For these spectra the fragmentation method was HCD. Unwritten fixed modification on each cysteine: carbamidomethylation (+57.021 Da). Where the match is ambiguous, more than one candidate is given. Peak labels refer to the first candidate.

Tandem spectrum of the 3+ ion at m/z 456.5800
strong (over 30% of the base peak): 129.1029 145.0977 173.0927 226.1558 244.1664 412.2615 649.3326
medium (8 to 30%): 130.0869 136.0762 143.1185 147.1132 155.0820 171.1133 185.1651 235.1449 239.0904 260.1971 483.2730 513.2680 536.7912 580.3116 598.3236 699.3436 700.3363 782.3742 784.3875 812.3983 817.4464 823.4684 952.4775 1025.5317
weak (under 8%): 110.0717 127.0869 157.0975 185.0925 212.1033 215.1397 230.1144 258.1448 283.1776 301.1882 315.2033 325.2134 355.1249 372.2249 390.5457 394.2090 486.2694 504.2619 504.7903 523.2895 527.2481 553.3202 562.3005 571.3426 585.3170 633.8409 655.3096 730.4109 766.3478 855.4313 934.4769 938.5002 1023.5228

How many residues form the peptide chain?
The peptide has 14 residues.

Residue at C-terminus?
Lysine (K)

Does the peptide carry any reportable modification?
None.

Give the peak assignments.
y1-H2O at 129.10 | y1-NH3 at 130.09 | int. GL-CO at 143.12 | a2 at 145.10 | y1 at 147.11 | b2-H2O at 155.08 | int. GL at 171.11 | b2 at 173.09 | b3-H2O at 212.10 | y2-H2O at 226.16 | b3 at 230.11 | y2 at 244.17 | int. KE at 258.14 | int. GPK at 283.18 | y3 at 315.20 | y4 at 412.26 | y10-H2O^2 at 504.26 | y10^2 at 513.27 | y5-H2O at 523.29 | b6-H2O at 527.25 | y12^2 at 598.32 | y13^2 at 633.84 | y8 at 823.47 | y9 at 938.50 | y10 at 1025.53

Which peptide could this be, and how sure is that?
1. TAGLSDGPKEPAPK, 0.99

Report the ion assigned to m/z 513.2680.
The m/z 513.2680 peak is y10^2, meaning the last 10 residues (SDGPKEPAPK), charge 2+.

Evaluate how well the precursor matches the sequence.
Calculated m/z 456.5770 implies an error of +6.5 ppm.

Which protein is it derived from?
Potassium voltage-gated channel subfamily A member 5 (KCNA5, P22460), residues 39 to 52.

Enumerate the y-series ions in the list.
y1, y2, y3, y4, y8, y9, y10, y12 and y13.